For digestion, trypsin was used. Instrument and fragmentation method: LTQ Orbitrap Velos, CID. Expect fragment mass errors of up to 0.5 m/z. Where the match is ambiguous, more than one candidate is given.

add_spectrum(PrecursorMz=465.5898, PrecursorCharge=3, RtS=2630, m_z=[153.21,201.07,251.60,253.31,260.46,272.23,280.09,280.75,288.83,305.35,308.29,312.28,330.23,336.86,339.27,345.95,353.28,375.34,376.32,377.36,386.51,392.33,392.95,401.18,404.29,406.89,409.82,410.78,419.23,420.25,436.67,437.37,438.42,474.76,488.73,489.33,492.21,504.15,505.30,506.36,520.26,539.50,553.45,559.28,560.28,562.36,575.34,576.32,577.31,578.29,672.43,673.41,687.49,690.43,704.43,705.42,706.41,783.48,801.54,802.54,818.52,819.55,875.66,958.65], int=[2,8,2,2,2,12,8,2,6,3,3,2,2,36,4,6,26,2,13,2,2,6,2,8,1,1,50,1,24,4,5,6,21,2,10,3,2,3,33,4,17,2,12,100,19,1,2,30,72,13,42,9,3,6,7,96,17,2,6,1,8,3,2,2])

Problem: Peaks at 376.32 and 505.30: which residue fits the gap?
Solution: A difference of 128.98 is observed; it matches glutamate (E), residue mass 129.04.

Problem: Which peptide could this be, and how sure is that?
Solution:
1. (itraq8)-AEAELGTFPR 99%

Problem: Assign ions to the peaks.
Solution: y2 +PR at 272.23 | y3 +F at 419.23 | y4 +T at 520.26 | y5 +G at 577.31 | y6 +L at 690.43 | y6^2 at 345.95 | b1 +(itraq8)-A at 376.32 | b2 +E at 505.30 | b3 +A at 576.32 | b4 +E at 705.42 | b4^2 at 353.28 | b5 +L at 818.52 | b5^2 at 409.82 | b6^2 +G at 438.42 | b7^2 +T at 488.73 | y6-H2O^2 at 336.86 | b8-H2O^2 at 553.45 | b1 13C at 377.36 | y3 13C at 420.25 | b2 13C at 506.36 | y5 13C at 578.29 | b4 13C at 706.41

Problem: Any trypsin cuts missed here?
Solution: No, none.

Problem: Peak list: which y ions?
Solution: y2, y3, y4, y5 and y6.

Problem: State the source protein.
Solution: Cappuccino homolog (Mouse) (Bloc1s4, A6IJX8, Rattus norvegicus), residues 158 to 167.

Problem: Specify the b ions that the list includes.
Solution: b1, b2, b3, b4, b5, b6 and b7.